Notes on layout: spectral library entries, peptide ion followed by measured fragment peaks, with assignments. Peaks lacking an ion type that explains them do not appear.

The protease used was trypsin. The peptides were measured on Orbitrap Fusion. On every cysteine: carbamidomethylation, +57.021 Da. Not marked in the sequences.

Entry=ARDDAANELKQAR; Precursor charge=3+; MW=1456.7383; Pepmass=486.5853
# mz, rel_int %, Annotation
175.118, 38, y1
246.155, 17, y2
363.715, 19, y6-H2O²⁺
374.214, 80, y3
458.198, 31, b4
480.909, 22, p-NH3³⁺
502.309, 100, y4
529.237, 52, b5
572.278, 20, a6
600.274, 53, b6
606.806, 14, b11²⁺
615.394, 50, y5
714.318, 67, b7
744.435, 25, y6
815.364, 29, a8
843.357, 44, b8
$$$$
How sure: 99%

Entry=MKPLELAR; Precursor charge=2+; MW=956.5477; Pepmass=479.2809
# mz, rel_int %, Annotation
158.092, 2, y1-NH3
175.119, 11, y1
183.149, 12, internal PL-CO
211.144, 8, internal PL
215.138, 1, internal LE-CO
229.129, 3, y2-NH3
243.116, 2, b2-NH3
243.133, 2, internal LE
246.155, 2, y2
260.142, 3, b2
340.186, 12, internal PLE
342.213, 2, y3-NH3
349.712, 6, y6²⁺
356.217, 1, internal LEL
359.239, 9, y3
453.270, 4, internal PLEL
470.271, 2, y4-H2O
471.255, 1, y4-NH3
488.282, 19, y4
524.306, 2, internal PLELA
601.366, 20, y5
680.407, 2, y6-H2O
681.392, 5, y6-NH3
698.418, 100, y6
826.512, 2, y7
$$$$
How sure: 99%